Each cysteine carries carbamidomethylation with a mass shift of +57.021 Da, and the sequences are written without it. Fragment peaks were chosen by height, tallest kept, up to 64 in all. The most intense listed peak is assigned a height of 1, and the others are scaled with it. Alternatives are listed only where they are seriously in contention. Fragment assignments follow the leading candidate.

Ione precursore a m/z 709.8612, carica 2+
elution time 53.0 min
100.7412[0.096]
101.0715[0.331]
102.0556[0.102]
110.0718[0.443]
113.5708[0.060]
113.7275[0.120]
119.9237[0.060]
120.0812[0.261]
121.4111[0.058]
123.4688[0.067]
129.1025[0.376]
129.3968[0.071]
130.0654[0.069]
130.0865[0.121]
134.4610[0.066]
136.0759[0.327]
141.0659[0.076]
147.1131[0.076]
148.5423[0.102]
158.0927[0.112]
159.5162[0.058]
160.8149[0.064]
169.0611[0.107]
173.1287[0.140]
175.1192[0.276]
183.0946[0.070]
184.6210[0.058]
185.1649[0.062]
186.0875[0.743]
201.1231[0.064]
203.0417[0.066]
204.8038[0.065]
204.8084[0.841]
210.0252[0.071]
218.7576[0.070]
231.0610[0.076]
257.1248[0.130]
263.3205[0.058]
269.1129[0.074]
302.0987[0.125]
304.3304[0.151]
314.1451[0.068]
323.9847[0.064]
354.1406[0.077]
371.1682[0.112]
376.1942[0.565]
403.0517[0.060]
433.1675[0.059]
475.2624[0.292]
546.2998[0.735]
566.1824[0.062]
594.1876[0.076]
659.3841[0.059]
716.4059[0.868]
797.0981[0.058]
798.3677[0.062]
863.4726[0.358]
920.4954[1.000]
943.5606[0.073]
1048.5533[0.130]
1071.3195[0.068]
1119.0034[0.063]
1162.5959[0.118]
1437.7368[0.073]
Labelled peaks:
175.1192 → y1 +R
376.1942 → y4 +SGG
475.2624 → y5 +V
546.2998 → y6 +A
659.3841 → y7 +I
716.4059 → y8 +G
863.4726 → y9 +F
920.4954 → y10 +G
1048.5533 → y11 +Q
1162.5959 → y12 +N
186.0875 → b2 +AN
257.1248 → b3 +A
371.1682 → b4 +N
169.0611 → b2-NH3
354.1406 → b4-NH3
158.0927 → a2
314.1451 → int ANQ
101.0715 → immonium Q
120.0812 → immonium F
Best hit: ANANQGFGIAVSGGR - firm
PTMs: none | Precursor mass error: +1.1 ppm | Share of listed intensity explained: 55% | Bond coverage: 11 of 14 | Measured neutral mass: 1417.708 Da

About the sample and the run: Proteolysis: trypsin. Acquisition instrument: Q Exactive.